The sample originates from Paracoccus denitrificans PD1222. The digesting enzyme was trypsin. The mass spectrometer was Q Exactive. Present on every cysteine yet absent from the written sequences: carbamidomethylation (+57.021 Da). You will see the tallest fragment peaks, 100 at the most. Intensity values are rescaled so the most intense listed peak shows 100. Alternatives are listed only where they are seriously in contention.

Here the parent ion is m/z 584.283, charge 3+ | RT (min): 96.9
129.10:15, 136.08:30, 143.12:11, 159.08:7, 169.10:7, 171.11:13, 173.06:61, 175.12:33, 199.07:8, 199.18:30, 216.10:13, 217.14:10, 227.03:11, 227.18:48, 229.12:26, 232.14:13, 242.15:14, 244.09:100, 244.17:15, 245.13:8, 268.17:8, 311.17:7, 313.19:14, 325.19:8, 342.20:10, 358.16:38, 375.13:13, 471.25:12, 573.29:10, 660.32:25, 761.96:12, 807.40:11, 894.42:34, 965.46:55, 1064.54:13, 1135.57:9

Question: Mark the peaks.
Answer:
175.12 y1
232.14 y2
573.29 y5
660.32 y6
807.40 y7
894.42 y8
965.46 y9
1064.54 y10
1135.57 y11
173.06 b2
244.09 b3
375.13 b4
216.10 a3
143.12 int AV-CO
159.08 int AS
171.11 int AV
217.14 int ML-CO
242.15 int LQ
245.13 int ML
313.19 int LQA

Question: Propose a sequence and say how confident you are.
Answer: DGAMLQAVASFSGHFGR
Est. probability: 0.99

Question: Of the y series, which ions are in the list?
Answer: y1, y2, y5, y6, y7, y8, y9, y10 and y11.

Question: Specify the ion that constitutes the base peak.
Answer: m/z 244.09 is assigned as b3, that is, the first 3 residues (DGA), charge 1+.